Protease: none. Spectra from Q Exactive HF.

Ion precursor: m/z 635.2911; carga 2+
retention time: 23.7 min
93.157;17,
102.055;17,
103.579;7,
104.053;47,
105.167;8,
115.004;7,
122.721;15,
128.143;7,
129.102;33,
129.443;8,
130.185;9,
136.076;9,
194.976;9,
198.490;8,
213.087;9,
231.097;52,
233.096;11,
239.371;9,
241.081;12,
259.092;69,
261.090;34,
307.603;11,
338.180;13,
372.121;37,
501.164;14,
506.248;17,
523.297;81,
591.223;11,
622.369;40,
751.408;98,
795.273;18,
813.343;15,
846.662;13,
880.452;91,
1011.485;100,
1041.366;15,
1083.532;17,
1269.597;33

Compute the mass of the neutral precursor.
Computed: 1268.568 Da. Method: (m/z − 1.00728) × 2.

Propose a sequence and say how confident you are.
EEMEEVGKRY
Probability: 0.99
Other candidates: none found

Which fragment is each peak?
102.055 a1+, 104.053 imm. M, 136.076 imm. Y, 231.097 a2+, 233.096 int. EM-CO, 241.081 b2-H2O+, 259.092 b2+, 261.090 int. EM, 338.180 y2+, 372.121 b3-H2O+, 501.164 b4-H2O+, 506.248 y8++, 523.297 y4+, 622.369 y5+, 751.408 y6+, 880.452 y7+, 1011.485 y8+

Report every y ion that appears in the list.
y2, y4, y5, y6, y7 and y8.

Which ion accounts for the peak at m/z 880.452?
Ion: y7+. m/z: 880.452. Corresponds to the last 7 residues (EEVGKRY), charge 1+.

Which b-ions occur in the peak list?
b2.